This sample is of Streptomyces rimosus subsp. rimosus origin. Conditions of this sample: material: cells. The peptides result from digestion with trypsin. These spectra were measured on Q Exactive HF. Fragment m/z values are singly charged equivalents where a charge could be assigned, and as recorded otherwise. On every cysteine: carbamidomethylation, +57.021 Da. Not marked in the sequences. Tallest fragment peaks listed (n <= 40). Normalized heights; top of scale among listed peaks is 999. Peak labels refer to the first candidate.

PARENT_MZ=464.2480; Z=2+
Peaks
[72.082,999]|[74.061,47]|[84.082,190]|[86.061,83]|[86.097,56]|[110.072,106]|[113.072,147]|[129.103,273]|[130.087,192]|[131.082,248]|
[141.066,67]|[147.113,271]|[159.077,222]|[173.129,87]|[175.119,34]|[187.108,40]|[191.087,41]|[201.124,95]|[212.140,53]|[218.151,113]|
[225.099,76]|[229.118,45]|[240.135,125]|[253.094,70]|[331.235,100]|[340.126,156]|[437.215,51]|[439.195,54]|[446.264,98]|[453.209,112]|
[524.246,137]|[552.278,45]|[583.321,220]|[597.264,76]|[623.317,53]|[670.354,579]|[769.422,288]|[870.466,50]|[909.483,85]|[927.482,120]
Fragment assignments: 72.082 V immonium | 74.061 T immonium | 84.082 K-17 immonium | 86.097 L/I immonium | 110.072 H immonium | 129.103 y1-18 | 130.087 y1-17 | 131.082 a2 | 141.066 b2-18 | 147.113 y1 | 159.077 b2 | 187.108 VS internal | 201.124 y2-17 | 218.151 y2 | 225.099 SH internal | 229.118 DL internal | 240.135 b3-18 | 253.094 HD internal | 331.235 y3 | 340.126 SHD internal | 437.215 HDLA internal | 439.195 VSHD internal | 446.264 y4 | 453.209 SHDL internal | 583.321 y5 | 597.264 b6 | 670.354 y6 | 769.422 y7 | 870.466 y8
Best candidate: GTVSHDLAK (0.99)
Mods: none
Chemical formula: C39H66N12O14
Theoretical neutral mass: 926.4821 Da
Explained intensity: 85%
Bonds covered: 8 of 8
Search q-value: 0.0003
From protein: Glutamine-binding periplasmic protein (glnH4, A0ABY3YZ41)
Protein positions: 195-203
Species: Streptomyces rimosus
Precursor neutral mass: 926.481 Da